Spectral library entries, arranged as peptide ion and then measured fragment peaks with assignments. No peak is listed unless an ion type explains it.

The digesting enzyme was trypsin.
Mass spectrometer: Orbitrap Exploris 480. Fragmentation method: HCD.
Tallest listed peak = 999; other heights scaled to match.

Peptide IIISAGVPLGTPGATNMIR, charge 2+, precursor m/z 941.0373
175.119 ... 56 <y1>; 199.180 ... 53 <a2>; 201.122 ... 29 <IS internal>; 227.175 ... 102 <b2>;
315.165 ... 37 <SAGV internal>; 329.184 ... 30 <ISAG internal>; 340.258 ... 25 <b3>; 367.234 ... 41 <GVPL internal>;
555.349 ... 85 <b6>; 614.331 ... 32 <y12^2>; 626.418 ... 32 <a7>; 636.410 ... 26 <b7-18>;
654.423 ... 47 <b7>; 859.443 ... 118 <y8>; 960.488 ... 23 <y9>; 1017.513 ... 83 <y10>;
1209.638 ... 31 <y12-18>; 1227.650 ... 999 <y12>; 1326.718 ... 28 <y13>; 1383.744 ... 116 <y14>;
1454.778 ... 31 <y15>; 1541.806 ... 38 <y16>
P(correct): 99%

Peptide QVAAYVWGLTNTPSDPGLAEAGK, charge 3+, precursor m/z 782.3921
101.071 ... 101 <a1>; 129.102 ... 169 <y1-18>; 136.076 ... 122 <imm(Y)>; 147.112 ... 199 <y1>;
159.092 ... 132 <imm(W)>; 171.113 ... 100 <VA internal>; 200.139 ... 376 <a2>; 204.134 ... 101 <y2>;
216.098 ... 175 <TN internal>; 228.134 ... 250 <b2>; 275.171 ... 118 <y3>; 282.145 ... 174 <b3-17>;
299.171 ... 164 <b3>; 353.180 ... 235 <b4-17>; 475.250 ... 120 <y5>; 516.246 ... 165 <b5-17>;
521.264 ... 246 <y11^2>; 533.270 ... 100 <b5>; 614.332 ... 95 <b6-18>; 615.310 ... 112 <b6-17>;
632.340 ... 123 <b6>; 742.409 ... 739 <y8>; 857.430 ... 208 <y9>; 875.439 ... 148 <b8>;
944.471 ... 169 <y10>; 988.528 ... 97 <b9>; 1041.519 ... 999 <y11>
P(correct): 90%